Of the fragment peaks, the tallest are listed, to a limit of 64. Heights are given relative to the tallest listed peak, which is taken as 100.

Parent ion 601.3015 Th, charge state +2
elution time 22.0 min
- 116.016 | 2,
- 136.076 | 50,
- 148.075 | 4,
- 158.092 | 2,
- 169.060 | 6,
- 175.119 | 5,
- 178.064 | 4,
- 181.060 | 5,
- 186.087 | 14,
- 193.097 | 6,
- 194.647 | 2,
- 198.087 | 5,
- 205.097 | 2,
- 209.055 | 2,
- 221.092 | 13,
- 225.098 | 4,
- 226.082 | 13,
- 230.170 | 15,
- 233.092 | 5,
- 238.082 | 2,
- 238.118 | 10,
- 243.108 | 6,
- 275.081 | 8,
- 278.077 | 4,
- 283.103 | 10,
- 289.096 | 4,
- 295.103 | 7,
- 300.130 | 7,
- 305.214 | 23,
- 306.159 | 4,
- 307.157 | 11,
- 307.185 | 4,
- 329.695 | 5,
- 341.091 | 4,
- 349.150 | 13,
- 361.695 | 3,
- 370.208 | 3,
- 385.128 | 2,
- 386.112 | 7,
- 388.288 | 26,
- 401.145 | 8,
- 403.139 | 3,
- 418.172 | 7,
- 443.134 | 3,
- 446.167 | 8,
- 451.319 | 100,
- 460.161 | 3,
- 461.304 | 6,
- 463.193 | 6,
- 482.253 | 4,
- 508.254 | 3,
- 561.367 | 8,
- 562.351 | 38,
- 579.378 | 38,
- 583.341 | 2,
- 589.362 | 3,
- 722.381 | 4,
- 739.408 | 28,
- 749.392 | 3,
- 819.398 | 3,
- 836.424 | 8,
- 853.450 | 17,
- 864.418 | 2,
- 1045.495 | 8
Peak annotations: [(451.319, "y1"), (579.378, "y2"), (739.408, "y3"), (853.450, "y4"), (221.092, "b2"), (349.150, "b3"), (463.193, "b4"), (561.367, "y2-H2O"), (562.351, "y2-NH3"), (722.381, "y3-NH3"), (836.424, "y4-NH3"), (446.167, "b4-NH3"), (193.097, "a2"), (158.092, "int(GQ-CO)"), (186.087, "int(GQ)"), (243.108, "int(QN)"), (275.081, "int(NC[Carbamidomethyl])"), (289.096, "int(C[Carbamidomethyl]Q)"), (300.130, "int(GQN)"), (403.139, "int(QNC[Carbamidomethyl])"), (460.161, "int(GQNC[Carbamidomethyl])"), (136.076, "immonium Y"), (305.214, "tag ion")]
Proposed sequence: YGQNC[Carbamidomethyl]QK[TMTpro] - 0.98
Calculated mass: 1200.5882 Da
Matched intensity: 64%
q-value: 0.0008
Source protein: Protein phosphatase 1G (Ppm1g, Q61074)
Position in protein: 160-166
Measured neutral mass: 1200.588 Da
Stretches of unproven order: Y1-G2

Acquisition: Organism of origin: Mus musculus. Conditions of this sample: material: chondrocytes; extract: total protein (unenriched); fraction: 04. Proteins were subjected to digestion with trypsin. Run on Orbitrap Fusion Lumos.